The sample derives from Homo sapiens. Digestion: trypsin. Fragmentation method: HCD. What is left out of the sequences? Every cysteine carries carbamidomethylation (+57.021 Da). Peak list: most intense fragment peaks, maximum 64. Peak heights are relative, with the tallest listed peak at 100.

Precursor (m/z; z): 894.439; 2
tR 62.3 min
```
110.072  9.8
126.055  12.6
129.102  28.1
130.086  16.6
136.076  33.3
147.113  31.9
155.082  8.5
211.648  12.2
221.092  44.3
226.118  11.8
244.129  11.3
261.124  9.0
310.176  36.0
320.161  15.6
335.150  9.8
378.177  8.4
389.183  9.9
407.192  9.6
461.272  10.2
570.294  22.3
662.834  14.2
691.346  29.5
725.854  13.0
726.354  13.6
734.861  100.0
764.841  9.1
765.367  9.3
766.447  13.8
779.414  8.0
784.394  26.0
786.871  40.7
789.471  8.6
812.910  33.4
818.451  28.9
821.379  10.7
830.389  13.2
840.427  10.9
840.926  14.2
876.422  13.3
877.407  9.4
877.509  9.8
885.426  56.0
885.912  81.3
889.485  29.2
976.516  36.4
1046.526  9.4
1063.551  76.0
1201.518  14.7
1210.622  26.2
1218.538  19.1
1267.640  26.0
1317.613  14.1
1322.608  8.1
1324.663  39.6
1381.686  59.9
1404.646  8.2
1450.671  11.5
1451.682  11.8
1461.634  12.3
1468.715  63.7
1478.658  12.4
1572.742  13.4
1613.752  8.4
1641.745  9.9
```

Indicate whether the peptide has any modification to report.
Modifications to report: none.

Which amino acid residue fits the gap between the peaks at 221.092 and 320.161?
The spacing comes out at 99.069. That corresponds to valine (V), residue mass 99.068.

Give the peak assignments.
- y1 +K, 147.113
- y5, 461.272
- y8 +SNR, 818.451
- y9 +A, 889.485
- y10 +S, 976.516
- y11 +S, 1063.551
- y12 +F, 1210.622
- y13 +G, 1267.640
- y14 +G, 1324.663
- y14++, 662.834
- y15 +G, 1381.686
- y15++, 691.346
- y16 +S, 1468.715
- y16++, 734.861
- y17++ +V, 784.394
- y18++ +G, 812.910
- b2 +YG, 221.092
- b3 +V, 320.161
- b4 +S, 407.192
- b17++, 764.841
- b18++ +I, 821.379
- y1-H2O, 129.102
- y1-NH3, 130.086
- y11-NH3, 1046.526
- y16-NH3, 1451.682
- y16-H2O++, 725.854
- y16-NH3++, 726.354
- b4-H2O, 389.183
- p-H2O++, 885.426
- GVS-H2O internal, 226.118
- GVS internal, 244.129
- Imm-Y, 136.076

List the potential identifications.
YGVSGGGFSSASNRGGSIK
Certainty: high, 99%
Apparently also in the isolation window: QSPASPERDYSPYYK/2 at m/z 894.41, with y2 310.176, y4 570.294, b11 1218.538, y10 1317.613, y11 1404.646, b13 1478.658, y13 1572.742